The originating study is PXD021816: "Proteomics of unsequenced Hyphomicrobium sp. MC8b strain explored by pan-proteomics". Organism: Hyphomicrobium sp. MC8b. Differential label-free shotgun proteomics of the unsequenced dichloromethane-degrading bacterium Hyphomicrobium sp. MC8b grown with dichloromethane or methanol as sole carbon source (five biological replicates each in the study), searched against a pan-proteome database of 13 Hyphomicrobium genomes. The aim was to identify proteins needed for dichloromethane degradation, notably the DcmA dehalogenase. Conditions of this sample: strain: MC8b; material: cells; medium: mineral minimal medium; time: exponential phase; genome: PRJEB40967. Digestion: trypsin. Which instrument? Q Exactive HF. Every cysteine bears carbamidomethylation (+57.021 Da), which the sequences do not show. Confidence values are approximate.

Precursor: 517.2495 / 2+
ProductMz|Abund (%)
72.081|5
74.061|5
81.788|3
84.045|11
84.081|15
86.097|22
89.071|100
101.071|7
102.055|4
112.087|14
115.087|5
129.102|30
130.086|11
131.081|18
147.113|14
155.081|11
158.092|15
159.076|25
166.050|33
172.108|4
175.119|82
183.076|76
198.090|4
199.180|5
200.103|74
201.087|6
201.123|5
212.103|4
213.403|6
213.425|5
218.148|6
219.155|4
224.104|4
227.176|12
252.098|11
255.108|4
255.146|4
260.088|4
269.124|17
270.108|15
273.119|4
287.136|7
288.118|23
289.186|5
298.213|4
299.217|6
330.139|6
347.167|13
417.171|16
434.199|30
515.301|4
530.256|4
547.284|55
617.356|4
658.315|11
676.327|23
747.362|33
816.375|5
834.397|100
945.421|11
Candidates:
1. AQSAELSGDR, 0.99
Modifications: none; Calculated monoisotopic mass: 1032.4836 Da; Precursor error: +0.8 ppm; Backbone bonds with an ion: 7 of 9; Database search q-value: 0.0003; Neutral mass: 1032.484 Da; Order taken from the database: A1-Q2, G8-D9
Ion assignments: 84.05 = imm E-H2O; 86.10 = imm L/I; 101.07 = imm Q; 102.06 = imm E; 112.09 = imm R-NH3; 131.08 = SA-CO internal; 158.09 = y1-NH3; 159.08 = SA internal; 172.11 = a2; 175.12 = y1; 183.08 = b2-NH3; 200.10 = b2; 201.09 = AE internal; 201.12 = LS internal; 260.09 = SGD internal; 269.12 = b3-H2O; 270.11 = b3-NH3; 273.12 = y2-NH3; 287.14 = b3; 288.12 = SAE internal; 330.14 = y3-NH3; 347.17 = y3; 417.17 = y4-NH3; 434.20 = y4; 530.26 = y5-NH3; 547.28 = y5; 658.32 = y6-H2O; 676.33 = y6; 747.36 = y7; 834.40 = y8; 945.42 = y9-NH3